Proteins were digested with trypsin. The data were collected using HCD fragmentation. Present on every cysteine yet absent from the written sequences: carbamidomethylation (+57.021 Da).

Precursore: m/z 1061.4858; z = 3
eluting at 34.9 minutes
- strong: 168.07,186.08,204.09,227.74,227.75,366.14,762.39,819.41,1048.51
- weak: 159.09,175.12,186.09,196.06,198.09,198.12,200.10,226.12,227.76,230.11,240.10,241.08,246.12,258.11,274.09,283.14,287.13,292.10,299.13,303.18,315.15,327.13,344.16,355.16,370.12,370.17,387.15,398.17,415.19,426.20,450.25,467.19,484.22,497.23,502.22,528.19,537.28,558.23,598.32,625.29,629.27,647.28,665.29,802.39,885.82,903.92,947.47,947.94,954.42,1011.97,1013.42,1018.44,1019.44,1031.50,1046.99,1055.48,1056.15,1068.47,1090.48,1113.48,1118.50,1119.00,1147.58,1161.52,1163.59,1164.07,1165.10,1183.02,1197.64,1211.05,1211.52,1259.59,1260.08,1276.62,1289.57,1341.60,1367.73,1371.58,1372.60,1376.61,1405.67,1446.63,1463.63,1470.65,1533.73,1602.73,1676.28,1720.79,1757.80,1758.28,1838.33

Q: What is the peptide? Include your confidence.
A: QGSAASYPQEAAQSSWQEEVTQGPQSFQR
Certainty: confident
Lower-ranked matches: none close

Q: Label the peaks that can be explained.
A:
y1: 175.12
y2: 303.18
y3: 450.25
y4: 537.28
y6: 762.39
y7: 819.41
y8: 947.47
y9: 1048.51
y10: 1147.58
y11: 1276.62
y12: 1405.67
y13: 1533.73
y15^2: 903.92
y18^2: 1046.99
y21^2: 1211.05
y22^2: 1259.59
b2: 186.09
b4: 344.16
b5: 415.19
b6: 502.22
b7: 665.29
b10: 1019.44
b11: 1090.48
b12: 1161.52
b13: 1289.57
b14: 1376.61
b15: 1463.63
y7-NH3: 802.39
y9-NH3: 1031.50
b4-NH3: 327.13
b5-NH3: 398.17
b6-H2O: 484.22
b7-H2O: 647.28
p-H2O^3: 1055.48
int(SAA): 230.11
int(QGP): 283.14
int(AQS): 287.13
int(PQE): 355.16
int(GPQS): 370.17
int(QEE): 387.15
int(PQEA): 426.20
int(PQEAA): 497.23
int(PQEAAQ): 625.29
immonium W: 159.09
y22^2 13C: 1260.08